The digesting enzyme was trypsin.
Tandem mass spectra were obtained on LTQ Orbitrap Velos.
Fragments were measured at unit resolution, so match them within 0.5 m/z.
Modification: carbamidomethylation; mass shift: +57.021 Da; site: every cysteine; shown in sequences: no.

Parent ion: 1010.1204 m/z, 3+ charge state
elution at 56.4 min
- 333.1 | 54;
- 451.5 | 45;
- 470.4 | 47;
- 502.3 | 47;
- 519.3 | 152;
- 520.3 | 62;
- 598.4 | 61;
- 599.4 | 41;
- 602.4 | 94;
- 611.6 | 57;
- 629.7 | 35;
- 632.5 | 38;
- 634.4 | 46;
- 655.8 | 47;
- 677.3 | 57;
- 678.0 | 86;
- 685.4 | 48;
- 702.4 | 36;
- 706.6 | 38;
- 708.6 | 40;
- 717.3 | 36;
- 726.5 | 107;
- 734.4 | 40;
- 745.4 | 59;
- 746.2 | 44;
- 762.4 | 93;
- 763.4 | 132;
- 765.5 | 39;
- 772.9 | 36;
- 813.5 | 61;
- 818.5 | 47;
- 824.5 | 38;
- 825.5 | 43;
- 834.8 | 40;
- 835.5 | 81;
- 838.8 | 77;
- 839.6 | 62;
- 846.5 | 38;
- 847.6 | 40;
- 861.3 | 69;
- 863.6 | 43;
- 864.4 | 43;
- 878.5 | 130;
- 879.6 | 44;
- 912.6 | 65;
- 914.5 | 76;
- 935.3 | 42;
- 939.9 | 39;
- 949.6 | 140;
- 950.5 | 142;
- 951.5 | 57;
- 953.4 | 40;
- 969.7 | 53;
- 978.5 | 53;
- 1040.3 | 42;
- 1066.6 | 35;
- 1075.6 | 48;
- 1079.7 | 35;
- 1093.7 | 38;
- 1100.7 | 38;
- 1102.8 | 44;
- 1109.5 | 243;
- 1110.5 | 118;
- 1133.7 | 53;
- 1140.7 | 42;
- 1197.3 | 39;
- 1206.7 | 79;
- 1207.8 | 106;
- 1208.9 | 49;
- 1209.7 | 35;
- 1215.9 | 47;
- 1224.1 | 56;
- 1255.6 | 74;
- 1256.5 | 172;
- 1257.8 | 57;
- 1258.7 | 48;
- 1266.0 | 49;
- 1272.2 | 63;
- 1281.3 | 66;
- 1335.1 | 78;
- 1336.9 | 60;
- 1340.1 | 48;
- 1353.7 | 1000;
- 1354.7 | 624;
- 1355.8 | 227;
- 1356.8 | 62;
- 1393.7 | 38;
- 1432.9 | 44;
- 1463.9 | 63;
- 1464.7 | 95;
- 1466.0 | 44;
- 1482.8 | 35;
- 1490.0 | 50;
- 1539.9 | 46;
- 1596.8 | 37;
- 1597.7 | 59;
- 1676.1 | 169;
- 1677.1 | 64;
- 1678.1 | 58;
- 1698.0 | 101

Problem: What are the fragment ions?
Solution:
333.1: y3 +GEK
519.3: y4 +W
634.4: y5 +D
763.4: y6 +E
878.5: y7 +D
949.6: y8 +A
1109.5: y9 +C
1256.5: y10 +F
1353.7: y11 +P
1596.8: y13 +GW
1698.0: y14 +T
470.4: b4
598.4: b5 +Q
726.5: b6 +Q
813.5: b7 +S
914.5: b8 +T
1676.1: b14
1133.7: b19^2
1255.6: b21^2 +ED
520.3: y4 13C
879.6: y7 13C
1110.5: y9 13C
1354.7: y11 13C
1677.1: b14 13C

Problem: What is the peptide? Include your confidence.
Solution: LVEKQQSTCKETGWPFCADEDWGEK
Probability correct: 99%

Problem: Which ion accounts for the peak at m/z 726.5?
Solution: The signal at m/z 726.5 corresponds to b6, namely the first 6 residues (LVEKQQ), charge 1+.